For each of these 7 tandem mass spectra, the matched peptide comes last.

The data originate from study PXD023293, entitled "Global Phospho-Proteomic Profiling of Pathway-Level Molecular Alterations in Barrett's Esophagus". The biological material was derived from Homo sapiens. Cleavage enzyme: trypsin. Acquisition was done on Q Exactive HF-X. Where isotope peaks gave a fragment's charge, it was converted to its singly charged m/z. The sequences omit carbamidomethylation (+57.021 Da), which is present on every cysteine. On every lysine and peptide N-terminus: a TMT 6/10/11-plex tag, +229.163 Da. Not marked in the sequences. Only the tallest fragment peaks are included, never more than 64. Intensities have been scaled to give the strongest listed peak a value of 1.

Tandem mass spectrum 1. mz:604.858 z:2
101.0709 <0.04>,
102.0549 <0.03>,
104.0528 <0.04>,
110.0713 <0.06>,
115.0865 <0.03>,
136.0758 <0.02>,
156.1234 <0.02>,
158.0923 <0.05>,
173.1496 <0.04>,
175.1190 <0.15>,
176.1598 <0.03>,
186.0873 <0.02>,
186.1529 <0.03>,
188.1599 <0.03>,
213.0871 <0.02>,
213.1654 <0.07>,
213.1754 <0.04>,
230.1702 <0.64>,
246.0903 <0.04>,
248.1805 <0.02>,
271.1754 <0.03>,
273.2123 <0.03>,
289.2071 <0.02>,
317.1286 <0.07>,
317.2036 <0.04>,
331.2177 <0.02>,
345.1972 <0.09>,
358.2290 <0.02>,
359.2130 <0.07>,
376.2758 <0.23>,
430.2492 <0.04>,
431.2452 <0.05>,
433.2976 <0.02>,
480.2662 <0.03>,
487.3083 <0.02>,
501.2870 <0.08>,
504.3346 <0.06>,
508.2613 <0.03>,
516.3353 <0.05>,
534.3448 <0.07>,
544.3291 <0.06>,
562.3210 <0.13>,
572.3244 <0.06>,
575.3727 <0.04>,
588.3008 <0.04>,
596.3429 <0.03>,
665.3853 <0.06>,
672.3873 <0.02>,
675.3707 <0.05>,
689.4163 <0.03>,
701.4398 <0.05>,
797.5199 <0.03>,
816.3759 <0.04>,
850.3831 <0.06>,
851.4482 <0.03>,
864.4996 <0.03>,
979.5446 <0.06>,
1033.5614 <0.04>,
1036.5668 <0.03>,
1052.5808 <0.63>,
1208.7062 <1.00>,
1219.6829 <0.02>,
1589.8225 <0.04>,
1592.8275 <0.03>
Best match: SNLMGTK
Chance of being right: 0.90
Modifications: only the fixed ones | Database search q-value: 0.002
Peak annotations: {"1208.7062": "prec", "230.1702": "whole tag", "376.2758": "y1", "534.3448": "y3", "665.3853": "y4", "544.3291": "b3", "431.2452": "b2", "675.3707": "b4", "516.3353": "a3", "104.0528": "Imm-M", "317.2036": "b1", "596.3429": "prec-NH3 2+", "289.2071": "a1"}

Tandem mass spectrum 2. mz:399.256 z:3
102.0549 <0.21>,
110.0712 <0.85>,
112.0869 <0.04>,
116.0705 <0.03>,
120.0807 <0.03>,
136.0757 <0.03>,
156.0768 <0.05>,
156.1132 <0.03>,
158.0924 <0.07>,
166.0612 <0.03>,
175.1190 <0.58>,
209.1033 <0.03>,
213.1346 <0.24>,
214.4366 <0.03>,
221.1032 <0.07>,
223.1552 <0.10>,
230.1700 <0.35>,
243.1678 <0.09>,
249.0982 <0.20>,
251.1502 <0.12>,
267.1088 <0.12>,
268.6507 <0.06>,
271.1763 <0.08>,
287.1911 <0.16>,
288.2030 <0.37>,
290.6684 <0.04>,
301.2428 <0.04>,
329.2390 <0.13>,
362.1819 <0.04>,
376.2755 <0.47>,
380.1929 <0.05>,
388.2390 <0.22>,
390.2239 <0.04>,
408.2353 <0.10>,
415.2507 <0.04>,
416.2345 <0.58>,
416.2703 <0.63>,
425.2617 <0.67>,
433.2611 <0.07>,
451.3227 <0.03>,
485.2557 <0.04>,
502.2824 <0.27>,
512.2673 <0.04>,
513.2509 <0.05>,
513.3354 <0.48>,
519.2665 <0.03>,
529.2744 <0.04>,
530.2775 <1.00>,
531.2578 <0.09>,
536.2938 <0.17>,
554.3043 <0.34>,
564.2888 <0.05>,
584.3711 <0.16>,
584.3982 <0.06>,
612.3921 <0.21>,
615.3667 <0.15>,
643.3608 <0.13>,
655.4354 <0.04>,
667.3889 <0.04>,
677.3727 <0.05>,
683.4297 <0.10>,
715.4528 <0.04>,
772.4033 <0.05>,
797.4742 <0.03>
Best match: VSPVAHK
Chance of being right: 0.95
Modifications: only the fixed ones | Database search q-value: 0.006 | Protein's organism: Homo sapiens
Peak annotations: {"110.0712": "Imm-H", "425.2617": "y6-H2O 2+", "416.2703": "b2", "513.3354": "y2", "376.2755": "y1", "230.1700": "whole tag", "612.3921": "b4", "584.3711": "y3", "329.2390": "b1", "683.4297": "b5", "584.3982": "a4", "655.4354": "a5", "301.2428": "a1"}

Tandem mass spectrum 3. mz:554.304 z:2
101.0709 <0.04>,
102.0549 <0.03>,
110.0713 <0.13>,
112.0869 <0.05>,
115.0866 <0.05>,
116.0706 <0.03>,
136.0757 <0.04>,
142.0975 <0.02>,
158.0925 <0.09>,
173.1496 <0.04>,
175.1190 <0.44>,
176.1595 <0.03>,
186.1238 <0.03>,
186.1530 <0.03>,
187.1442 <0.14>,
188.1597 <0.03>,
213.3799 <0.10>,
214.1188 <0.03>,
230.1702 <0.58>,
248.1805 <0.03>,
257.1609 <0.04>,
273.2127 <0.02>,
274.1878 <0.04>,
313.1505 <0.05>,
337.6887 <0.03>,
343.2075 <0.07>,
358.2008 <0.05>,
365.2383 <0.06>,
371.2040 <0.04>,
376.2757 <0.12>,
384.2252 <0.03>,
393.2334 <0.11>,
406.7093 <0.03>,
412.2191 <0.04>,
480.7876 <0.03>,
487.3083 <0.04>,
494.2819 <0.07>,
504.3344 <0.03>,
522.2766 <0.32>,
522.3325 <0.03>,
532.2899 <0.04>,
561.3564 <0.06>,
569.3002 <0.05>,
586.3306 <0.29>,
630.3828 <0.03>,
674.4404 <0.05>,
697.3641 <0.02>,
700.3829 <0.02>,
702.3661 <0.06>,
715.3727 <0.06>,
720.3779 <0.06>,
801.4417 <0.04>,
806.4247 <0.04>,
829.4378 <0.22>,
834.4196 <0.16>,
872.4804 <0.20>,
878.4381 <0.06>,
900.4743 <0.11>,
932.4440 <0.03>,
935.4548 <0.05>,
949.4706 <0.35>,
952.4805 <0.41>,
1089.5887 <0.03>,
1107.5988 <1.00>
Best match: YEPTNVR
Chance of being right: 0.95
Modifications: only the fixed ones | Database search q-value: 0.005 | Protein's organism: Homo sapiens
Peak annotations: {"1107.5988": "prec", "230.1702": "whole tag", "175.1190": "y1", "522.2766": "b2", "586.3306": "y5", "834.4196": "b5", "393.2334": "b1", "158.0925": "y1-NH3", "494.2819": "a2", "702.3661": "b4-H2O", "720.3779": "b4", "365.2383": "a1", "715.3727": "y6", "112.0869": "Imm-R-NH3", "313.1505": "internal PTN", "569.3002": "y5-NH3", "257.1609": "y2-NH3", "274.1878": "y2", "806.4247": "a5", "136.0757": "Imm-Y", "412.2191": "internal PTNV", "371.2040": "y3-NH3", "102.0549": "Imm-E", "697.3641": "y6-H2O"}

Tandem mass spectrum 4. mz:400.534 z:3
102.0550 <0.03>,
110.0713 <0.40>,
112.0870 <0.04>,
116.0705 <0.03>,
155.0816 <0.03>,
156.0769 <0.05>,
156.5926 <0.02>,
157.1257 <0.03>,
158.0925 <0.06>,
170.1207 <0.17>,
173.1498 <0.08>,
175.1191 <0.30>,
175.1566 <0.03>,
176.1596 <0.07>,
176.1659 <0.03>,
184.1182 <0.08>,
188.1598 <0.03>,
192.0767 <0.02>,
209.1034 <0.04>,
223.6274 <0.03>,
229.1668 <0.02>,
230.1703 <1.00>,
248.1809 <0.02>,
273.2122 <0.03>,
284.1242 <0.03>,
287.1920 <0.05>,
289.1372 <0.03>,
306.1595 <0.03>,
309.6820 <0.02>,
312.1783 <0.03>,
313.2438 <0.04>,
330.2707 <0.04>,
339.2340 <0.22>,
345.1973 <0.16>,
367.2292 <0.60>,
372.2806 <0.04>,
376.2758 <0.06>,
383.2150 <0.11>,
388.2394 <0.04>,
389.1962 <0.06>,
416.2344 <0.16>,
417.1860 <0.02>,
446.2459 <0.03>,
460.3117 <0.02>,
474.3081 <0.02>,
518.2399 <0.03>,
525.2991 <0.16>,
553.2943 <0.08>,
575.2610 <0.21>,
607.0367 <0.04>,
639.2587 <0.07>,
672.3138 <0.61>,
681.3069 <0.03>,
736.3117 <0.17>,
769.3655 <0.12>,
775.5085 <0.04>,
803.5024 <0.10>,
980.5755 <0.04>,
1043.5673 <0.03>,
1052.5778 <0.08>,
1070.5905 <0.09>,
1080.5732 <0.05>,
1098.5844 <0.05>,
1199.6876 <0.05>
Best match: HPPGEM[Oxidation]MR
Chance of being right: 0.98
Modifications: oxidation on M6 | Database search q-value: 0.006 | Protein's organism: Homo sapiens
Peak annotations: {"230.1703": "whole tag", "672.3138": "y6-CH4SO", "367.2292": "b1", "110.0713": "Imm-H", "175.1191": "y1", "339.2340": "a1", "575.2610": "y5-CH4SO", "736.3117": "y6", "769.3655": "y7-CH4SO", "184.1182": "b1 2+", "639.2587": "y5", "158.0925": "y1-NH3", "389.1962": "y3-CH4SO", "112.0870": "Imm-R-NH3", "102.0550": "Imm-E", "284.1242": "internal PGE", "306.1595": "y2", "518.2399": "y4-CH4SO", "309.6820": "b4 2+", "417.1860": "y7 2+"}

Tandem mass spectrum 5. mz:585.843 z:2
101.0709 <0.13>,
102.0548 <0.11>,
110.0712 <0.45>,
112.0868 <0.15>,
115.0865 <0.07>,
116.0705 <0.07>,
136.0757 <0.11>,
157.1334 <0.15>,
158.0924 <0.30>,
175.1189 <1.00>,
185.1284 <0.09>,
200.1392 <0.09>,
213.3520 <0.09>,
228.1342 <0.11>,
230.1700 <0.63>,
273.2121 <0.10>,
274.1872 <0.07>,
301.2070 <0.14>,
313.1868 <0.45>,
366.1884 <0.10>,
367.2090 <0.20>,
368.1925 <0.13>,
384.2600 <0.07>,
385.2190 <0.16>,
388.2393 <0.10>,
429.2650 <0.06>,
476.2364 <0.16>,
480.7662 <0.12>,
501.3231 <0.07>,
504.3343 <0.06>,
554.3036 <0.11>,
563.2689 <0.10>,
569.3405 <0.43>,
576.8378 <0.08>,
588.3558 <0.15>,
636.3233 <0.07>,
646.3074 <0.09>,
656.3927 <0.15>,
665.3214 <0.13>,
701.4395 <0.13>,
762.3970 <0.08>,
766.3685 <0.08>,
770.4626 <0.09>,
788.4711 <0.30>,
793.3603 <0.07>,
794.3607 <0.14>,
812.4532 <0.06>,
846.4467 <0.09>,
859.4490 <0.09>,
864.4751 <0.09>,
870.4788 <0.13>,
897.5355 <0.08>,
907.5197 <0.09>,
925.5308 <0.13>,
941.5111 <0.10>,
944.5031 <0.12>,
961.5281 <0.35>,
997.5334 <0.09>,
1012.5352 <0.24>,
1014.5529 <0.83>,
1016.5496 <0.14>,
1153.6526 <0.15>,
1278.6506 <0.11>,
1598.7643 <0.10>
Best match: ASLSLSHAR
Chance of being right: 0.99
Modifications: only the fixed ones | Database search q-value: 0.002 | Protein's organism: Homo sapiens
Peak annotations: {"175.1189": "y1", "230.1700": "whole tag", "110.0712": "Imm-H", "788.4711": "b6", "158.0924": "y1-NH3", "588.3558": "b4", "112.0868": "Imm-R-NH3", "301.2070": "b1", "701.4395": "b5", "870.4788": "y8", "925.5308": "b7", "273.2121": "a1", "388.2393": "b2", "366.1884": "y3-NH3", "907.5197": "b7-H2O", "770.4626": "b6-H2O", "897.5355": "a7", "576.8378": "prec-H2O 2+", "501.3231": "b3"}

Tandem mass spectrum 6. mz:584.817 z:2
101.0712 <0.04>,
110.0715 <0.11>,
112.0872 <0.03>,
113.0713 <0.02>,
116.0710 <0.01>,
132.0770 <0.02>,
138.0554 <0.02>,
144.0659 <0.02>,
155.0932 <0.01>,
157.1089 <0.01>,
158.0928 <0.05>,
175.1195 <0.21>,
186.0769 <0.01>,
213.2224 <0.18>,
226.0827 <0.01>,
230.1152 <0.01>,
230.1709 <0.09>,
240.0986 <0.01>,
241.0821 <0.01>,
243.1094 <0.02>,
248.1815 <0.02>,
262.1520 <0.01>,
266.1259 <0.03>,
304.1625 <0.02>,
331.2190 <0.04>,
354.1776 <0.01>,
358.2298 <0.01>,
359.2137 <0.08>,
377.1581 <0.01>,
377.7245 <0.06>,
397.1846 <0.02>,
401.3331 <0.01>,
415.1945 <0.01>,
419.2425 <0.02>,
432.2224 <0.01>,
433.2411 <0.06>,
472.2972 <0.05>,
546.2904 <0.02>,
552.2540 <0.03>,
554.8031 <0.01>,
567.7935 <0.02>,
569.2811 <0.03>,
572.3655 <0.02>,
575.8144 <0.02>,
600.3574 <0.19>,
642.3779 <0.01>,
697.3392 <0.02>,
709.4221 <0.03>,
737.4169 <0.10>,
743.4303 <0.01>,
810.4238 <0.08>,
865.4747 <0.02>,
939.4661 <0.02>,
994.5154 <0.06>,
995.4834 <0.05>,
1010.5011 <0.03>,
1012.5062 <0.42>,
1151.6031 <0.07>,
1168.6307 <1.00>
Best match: ELQHQER
Chance of being right: 0.99
Modifications: only the fixed ones | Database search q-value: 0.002 | Protein's organism: Homo sapiens
Peak annotations: {"1168.6307": "prec", "175.1195": "y1", "600.3574": "b3", "110.0715": "Imm-H", "737.4169": "b4", "230.1709": "whole tag", "810.4238": "y6", "359.2137": "b1", "994.5154": "b6", "433.2411": "b5 2+", "158.0928": "y1-NH3", "472.2972": "b2", "331.2190": "a1", "101.0712": "Imm-Q", "709.4221": "a4", "112.0872": "Imm-R-NH3", "569.2811": "y4", "552.2540": "y4-NH3", "865.4747": "b5", "572.3655": "a3", "697.3392": "y5", "304.1625": "y2", "575.8144": "prec-H2O 2+", "157.1089": "y1-H2O", "432.2224": "y3", "415.1945": "y3-NH3"}

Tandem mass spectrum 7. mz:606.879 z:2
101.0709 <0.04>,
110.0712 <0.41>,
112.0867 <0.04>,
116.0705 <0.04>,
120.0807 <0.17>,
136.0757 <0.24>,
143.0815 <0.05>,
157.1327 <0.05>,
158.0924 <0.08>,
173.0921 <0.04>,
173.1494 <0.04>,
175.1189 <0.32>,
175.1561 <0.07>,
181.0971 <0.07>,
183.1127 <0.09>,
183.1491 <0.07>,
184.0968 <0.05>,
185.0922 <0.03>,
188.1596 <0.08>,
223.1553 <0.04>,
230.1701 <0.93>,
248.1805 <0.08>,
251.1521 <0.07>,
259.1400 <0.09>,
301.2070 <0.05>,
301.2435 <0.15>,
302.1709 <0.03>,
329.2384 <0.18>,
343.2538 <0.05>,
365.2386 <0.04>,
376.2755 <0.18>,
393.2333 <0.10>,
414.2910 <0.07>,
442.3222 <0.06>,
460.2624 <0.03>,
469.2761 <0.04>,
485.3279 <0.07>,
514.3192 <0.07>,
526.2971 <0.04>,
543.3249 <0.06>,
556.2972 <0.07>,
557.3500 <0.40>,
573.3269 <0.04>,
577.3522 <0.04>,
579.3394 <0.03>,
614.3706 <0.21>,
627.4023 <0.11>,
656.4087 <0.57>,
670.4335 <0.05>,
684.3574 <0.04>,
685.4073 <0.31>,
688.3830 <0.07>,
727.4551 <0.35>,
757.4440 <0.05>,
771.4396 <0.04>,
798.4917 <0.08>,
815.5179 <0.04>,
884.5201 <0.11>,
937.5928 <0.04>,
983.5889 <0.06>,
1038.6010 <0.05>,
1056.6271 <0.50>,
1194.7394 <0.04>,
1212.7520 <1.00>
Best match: VLDLGPITR
Chance of being right: 0.99
Modifications: only the fixed ones | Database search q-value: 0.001 | Protein's organism: Homo sapiens
Peak annotations: {"1212.7520": "prec", "230.1701": "whole tag", "656.4087": "y6", "557.3500": "b3", "727.4551": "b5", "175.1189": "y1", "329.2384": "b1", "301.2435": "a1", "884.5201": "y8", "259.1400": "y2-NH3", "158.0924": "y1-NH3", "543.3249": "y5", "442.3222": "b2", "670.4335": "b4", "469.2761": "y4-NH3", "112.0867": "Imm-R-NH3", "526.2971": "y5-NH3", "771.4396": "y7", "937.5928": "b7"}